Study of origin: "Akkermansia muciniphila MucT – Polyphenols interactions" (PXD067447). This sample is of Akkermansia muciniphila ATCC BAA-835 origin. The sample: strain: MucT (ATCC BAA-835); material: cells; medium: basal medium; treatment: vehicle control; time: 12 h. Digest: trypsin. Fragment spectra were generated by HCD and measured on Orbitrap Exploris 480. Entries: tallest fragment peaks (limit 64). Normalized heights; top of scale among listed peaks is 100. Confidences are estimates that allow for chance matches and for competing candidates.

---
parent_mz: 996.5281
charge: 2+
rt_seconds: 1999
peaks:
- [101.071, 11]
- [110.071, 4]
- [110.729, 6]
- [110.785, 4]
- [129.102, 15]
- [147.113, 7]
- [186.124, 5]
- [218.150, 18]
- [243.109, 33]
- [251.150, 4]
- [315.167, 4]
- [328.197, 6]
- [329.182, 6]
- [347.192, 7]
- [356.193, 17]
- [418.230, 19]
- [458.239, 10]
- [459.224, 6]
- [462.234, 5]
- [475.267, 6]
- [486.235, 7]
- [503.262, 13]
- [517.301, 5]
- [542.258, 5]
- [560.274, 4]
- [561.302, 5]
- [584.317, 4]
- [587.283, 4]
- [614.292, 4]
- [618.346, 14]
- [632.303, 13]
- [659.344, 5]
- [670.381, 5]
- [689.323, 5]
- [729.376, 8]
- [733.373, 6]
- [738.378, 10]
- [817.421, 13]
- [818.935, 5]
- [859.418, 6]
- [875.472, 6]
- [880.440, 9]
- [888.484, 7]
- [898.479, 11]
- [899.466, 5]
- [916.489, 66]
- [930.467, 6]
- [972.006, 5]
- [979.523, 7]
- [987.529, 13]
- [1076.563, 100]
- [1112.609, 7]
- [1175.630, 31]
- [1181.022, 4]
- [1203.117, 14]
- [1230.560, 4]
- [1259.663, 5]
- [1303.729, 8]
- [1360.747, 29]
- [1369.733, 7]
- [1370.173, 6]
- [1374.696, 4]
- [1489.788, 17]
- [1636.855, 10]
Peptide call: GGQLFEGKVPVFDTVAEAK
Probability correct: 0.99
Calculated monoisotopic mass: 1991.0364 Da | Intensity explained: 83% | Bond coverage: 15 of 18 | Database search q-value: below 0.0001 | Source protein: Succinate--CoA ligase [ADP-forming] subunit alpha (sucD, B2UMH4) | Neutral mass: 1991.042 Da
Fragment matches: imm(Q) at 101.071; y1-H2O at 129.102; y1 at 147.113; internal GK at 186.124; y2 at 218.150; b3 at 243.109; internal EGK at 315.167; a4 at 328.197; y3-H2O at 329.182; y3 at 347.192; b4 at 356.193; y4 at 418.230; internal PVFD at 459.224; internal FEGK at 462.234; a5 at 475.267; b5-NH3 at 486.235; b5 at 503.262; y5 at 517.301; internal PVFDT at 560.274; b6-H2O at 614.292; y6 at 618.346; b6 at 632.303; internal PVFDTV at 659.344; b7 at 689.323; b14-H2O 2+ at 729.376; y7 at 733.373; b14 2+ at 738.378; b8 at 817.421; y15 2+ at 818.935; y16 2+ at 875.472; y8 at 880.440; b9-H2O at 898.479; b9-NH3 at 899.466; b9 at 916.489; precursor-H2O 2+ at 987.529; y10 at 1076.563; b11 at 1112.609; y11 at 1175.630; y12 at 1303.729; y13 at 1360.747; b13 at 1374.696; y14 at 1489.788; y15 at 1636.855